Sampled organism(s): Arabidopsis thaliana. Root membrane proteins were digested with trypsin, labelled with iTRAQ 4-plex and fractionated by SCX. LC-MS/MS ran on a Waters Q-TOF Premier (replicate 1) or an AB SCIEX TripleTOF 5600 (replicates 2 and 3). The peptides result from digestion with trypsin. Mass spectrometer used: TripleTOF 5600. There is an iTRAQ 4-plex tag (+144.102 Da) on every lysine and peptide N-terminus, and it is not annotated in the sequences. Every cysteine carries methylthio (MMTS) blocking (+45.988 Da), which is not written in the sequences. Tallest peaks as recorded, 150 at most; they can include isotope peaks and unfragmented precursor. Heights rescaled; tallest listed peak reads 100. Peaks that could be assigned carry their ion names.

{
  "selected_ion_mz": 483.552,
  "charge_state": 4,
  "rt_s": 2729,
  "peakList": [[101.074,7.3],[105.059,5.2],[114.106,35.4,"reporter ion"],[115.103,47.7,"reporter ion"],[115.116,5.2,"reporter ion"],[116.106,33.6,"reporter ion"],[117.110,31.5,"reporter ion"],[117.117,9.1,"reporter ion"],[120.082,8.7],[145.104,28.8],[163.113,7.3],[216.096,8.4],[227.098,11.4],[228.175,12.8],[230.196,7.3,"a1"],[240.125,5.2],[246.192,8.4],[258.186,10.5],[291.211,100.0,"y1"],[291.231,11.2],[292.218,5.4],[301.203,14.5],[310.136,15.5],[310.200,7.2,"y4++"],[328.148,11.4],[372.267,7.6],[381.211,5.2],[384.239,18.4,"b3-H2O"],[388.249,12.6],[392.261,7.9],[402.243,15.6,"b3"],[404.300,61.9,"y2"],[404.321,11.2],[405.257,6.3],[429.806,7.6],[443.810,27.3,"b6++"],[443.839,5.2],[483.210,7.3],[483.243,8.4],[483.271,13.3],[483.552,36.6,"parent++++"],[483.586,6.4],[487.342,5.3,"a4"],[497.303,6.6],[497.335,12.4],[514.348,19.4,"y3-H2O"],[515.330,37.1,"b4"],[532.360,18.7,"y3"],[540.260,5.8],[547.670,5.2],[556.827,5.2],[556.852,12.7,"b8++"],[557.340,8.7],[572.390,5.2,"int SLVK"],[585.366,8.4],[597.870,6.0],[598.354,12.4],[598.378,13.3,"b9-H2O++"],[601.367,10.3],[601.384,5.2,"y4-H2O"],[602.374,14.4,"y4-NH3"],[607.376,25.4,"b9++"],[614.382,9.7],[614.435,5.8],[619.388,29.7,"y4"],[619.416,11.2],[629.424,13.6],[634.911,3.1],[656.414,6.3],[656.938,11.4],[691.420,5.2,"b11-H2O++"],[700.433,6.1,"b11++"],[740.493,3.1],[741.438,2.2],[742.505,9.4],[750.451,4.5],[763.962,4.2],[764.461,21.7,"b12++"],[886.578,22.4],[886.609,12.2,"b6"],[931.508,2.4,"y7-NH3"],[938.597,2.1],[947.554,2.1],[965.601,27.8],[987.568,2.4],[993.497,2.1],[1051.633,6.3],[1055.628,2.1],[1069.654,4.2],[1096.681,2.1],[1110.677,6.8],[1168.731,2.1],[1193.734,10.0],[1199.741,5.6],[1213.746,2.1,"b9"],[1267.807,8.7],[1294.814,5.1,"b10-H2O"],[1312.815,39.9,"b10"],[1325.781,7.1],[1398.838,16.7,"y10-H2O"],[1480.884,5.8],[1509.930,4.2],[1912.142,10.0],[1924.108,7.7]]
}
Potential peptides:
* LGSLVKPETVSQLK - 0.99
Modified residues: only the fixed ones
Formula: C79[13C]9H155N20[15N]3O24
Share of listed intensity explained: 56%
Bonds covered: 9 of 13
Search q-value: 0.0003